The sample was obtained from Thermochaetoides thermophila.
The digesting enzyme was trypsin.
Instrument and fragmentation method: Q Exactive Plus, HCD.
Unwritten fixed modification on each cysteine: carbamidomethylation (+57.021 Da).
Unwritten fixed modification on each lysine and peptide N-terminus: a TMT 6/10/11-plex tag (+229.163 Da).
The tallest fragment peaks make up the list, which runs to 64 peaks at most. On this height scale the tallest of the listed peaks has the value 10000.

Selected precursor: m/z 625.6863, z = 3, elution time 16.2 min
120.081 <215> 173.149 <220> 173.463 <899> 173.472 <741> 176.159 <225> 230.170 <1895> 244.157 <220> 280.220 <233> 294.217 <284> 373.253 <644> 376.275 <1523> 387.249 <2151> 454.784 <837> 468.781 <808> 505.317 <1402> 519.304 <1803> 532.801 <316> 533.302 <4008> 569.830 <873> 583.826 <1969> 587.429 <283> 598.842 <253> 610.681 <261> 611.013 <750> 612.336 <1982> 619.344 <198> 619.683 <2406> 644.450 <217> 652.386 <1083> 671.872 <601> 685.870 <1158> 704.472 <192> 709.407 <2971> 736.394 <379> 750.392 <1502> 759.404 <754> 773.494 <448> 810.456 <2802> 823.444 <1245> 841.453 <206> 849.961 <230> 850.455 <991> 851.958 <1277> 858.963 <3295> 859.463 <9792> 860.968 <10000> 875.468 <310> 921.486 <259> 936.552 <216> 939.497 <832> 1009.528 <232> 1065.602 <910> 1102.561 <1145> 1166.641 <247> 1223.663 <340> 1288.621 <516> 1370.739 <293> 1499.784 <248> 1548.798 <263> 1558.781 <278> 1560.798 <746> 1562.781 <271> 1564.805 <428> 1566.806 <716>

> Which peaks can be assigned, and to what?
376.275: y1 +K, 505.317: y2 +E, 652.386: y3 +F, 709.407: y4 +G, 810.456: y5 +T, 939.497: y6 +E, 1102.561: y7 +Y, 1288.621: y9 +GE, 587.429: b1 +K, 294.217: b1²⁺, 644.450: b2 +G, 773.494: b3 +E, 387.249: b3²⁺, 936.552: b4 +Y, 468.781: b4²⁺, 1065.602: b5 +E, 533.302: b5²⁺, 1166.641: b6 +T, 583.826: b6²⁺, 1223.663: b7 +G, 612.336: b7²⁺, 1370.739: b8 +F, 685.870: b8²⁺, 1499.784: b9 +E, 750.392: b9²⁺, 244.157: y2-H2O²⁺, 921.486: y6-H2O, 619.683: precursor-H2O³⁺, 120.081: imm(F), 230.170: tag ion

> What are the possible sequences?
KGEYETGFEK
Assignment confidence: 99%

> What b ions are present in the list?
b1, b2, b3, b4, b5, b6, b7, b8 and b9.

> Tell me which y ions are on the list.
y1, y2, y3, y4, y5, y6, y7 and y9.

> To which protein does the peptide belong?
Elongation factor 1-alpha (CTHT_0042620, G0SAK6, Chaetomium thermophilum), residues 402 to 411.